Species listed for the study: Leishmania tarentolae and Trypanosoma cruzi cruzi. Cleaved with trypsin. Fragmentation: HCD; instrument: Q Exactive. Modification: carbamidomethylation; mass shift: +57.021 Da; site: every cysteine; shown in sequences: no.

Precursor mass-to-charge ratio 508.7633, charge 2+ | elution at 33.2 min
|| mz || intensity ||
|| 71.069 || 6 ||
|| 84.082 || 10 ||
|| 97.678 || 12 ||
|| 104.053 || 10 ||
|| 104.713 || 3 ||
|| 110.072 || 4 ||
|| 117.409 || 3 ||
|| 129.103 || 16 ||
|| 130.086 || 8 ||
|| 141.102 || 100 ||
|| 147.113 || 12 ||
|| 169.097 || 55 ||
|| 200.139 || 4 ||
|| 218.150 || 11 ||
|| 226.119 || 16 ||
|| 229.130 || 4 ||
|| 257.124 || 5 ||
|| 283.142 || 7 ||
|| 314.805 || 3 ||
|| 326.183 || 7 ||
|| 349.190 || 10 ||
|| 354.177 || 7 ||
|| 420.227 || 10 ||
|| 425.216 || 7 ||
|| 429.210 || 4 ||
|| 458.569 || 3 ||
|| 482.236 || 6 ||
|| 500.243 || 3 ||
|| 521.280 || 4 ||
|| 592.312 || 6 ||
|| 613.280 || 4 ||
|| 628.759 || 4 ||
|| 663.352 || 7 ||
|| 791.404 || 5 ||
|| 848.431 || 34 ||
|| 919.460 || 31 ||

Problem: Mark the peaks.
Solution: 147.113 y1, 218.150 y2, 349.190 y3, 420.227 y4, 521.280 y5, 592.312 y6, 663.352 y7, 791.404 y9, 848.431 y10, 919.460 y11, 169.097 b2, 226.119 b3, 283.142 b4, 354.177 b5, 425.216 b6, 129.103 y1-18, 130.086 y1-17, 200.139 y2-18, 141.102 a2, 326.183 a5, 257.124 internal AGGA, 84.082 imm. K-17, 104.053 imm. M

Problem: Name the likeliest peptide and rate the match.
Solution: PAGGAAATAMAK [99%]